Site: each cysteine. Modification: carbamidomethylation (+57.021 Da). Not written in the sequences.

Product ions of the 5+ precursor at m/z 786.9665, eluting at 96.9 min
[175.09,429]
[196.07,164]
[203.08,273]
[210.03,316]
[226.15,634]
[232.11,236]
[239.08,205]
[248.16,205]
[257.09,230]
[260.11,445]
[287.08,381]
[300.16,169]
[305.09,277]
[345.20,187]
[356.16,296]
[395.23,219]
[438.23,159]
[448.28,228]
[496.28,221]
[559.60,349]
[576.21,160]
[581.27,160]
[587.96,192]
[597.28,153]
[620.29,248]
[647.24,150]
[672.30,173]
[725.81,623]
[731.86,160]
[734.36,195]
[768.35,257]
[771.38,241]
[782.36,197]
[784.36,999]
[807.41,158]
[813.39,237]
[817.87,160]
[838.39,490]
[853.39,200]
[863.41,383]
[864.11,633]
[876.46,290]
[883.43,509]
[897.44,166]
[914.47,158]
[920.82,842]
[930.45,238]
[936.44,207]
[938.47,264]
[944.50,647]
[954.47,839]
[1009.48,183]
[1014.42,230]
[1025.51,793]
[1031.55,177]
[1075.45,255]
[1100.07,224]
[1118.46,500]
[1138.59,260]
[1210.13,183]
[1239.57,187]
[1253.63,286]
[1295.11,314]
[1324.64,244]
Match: none found
Neutral mass: 3929.796 Da

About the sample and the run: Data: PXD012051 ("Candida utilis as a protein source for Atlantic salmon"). This one is from Salmo salar. The sample: material: blood plasma. Digest: trypsin. Instrument of acquisition: Q Exactive.